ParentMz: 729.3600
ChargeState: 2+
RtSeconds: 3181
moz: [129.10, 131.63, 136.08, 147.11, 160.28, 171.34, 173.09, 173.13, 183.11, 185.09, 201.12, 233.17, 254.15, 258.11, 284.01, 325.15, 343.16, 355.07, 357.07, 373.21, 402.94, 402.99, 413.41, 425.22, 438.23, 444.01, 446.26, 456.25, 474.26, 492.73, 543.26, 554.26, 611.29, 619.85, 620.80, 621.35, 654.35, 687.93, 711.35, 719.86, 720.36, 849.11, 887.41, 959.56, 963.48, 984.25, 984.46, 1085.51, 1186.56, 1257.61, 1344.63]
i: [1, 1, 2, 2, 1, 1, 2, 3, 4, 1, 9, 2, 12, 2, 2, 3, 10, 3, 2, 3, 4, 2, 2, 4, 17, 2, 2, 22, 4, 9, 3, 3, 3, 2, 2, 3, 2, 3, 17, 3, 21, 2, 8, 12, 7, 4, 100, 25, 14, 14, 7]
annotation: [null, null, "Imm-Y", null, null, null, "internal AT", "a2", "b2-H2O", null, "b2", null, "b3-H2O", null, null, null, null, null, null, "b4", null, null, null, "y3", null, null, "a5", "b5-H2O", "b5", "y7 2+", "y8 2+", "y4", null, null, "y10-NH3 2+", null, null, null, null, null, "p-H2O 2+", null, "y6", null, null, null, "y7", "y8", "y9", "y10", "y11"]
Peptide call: ISATTPWFESYR
P(correct): 0.99
Elemental formula: C68H96N16O20
Calculated monoisotopic mass: 1456.6987 Da
Cleavages seen: 8 of 11
Source protein: Trafficking protein particle complex subunit 8 (TRAPPC8, Q9Y2L5)
Protein positions: 116-127
Species: Homo sapiens
Precursor neutral mass: 1456.705 Da
Residues whose order the peaks leave open: W7-F8, S10-R12

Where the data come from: Source organism: Homo sapiens. Frag. method: HCD.